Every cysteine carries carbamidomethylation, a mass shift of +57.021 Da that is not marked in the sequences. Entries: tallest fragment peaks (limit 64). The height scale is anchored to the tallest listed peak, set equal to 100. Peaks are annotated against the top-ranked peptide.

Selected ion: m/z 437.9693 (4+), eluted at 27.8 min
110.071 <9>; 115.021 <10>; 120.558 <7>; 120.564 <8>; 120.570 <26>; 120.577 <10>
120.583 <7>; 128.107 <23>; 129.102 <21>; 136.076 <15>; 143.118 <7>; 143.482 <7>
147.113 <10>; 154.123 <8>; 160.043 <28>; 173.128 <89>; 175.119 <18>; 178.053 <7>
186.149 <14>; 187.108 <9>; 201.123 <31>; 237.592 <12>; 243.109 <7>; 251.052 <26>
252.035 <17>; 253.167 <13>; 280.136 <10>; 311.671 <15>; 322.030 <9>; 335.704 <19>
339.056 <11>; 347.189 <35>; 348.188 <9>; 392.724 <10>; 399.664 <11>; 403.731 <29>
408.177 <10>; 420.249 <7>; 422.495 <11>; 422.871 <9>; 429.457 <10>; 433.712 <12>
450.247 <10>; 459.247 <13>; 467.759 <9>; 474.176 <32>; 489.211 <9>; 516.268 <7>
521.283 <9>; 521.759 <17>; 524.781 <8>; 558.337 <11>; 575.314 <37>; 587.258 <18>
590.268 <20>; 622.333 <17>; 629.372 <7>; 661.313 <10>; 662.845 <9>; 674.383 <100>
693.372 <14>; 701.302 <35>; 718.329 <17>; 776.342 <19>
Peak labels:
* 147.113 = y1 +K
* 450.247 = y3 +M[Oxidation]R
* 521.283 = y4 +A
* 622.333 = y5 +T
* 311.671 = y5(2+)
* 693.372 = y6 +A
* 347.189 = y6(2+)
* 403.731 = y7(2+) +L
* 467.759 = y8(2+) +Q
* 524.781 = y9(2+) +N
* 516.268 = y13(3+)
* 474.176 = b3 +[Acetyl]-CRD
* 237.592 = b3(2+)
* 587.258 = b4 +L
* 701.302 = b5 +N
* 408.177 = b6(2+) +N
* 129.102 = y1-H2O
* 558.337 = y5-CH4SO
* 629.372 = y6-CH4SO
* 459.247 = y8-NH3(2+)
* 399.664 = b6-NH3(2+)
* 433.712 = precursor-NH3(4+)
Likeliest peptide: [Acetyl]-CRDLNNQLATAM[Oxidation]RK - high
Chemical formula: C69H121N25O24S2 | Calculated mass: 1747.8458 Da | Intensity explained: 32% | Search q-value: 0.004 | Protein's organism: Caenorhabditis elegans

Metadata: Taxonomy: Caenorhabditis elegans. Conditions of this sample: treatment: BS3 cross-linking; dose: 0.5 mM BS3; extract: in-gel trypsin digest of cross-linked bands. enzyme=trypsin. Measured on Orbitrap Ascend.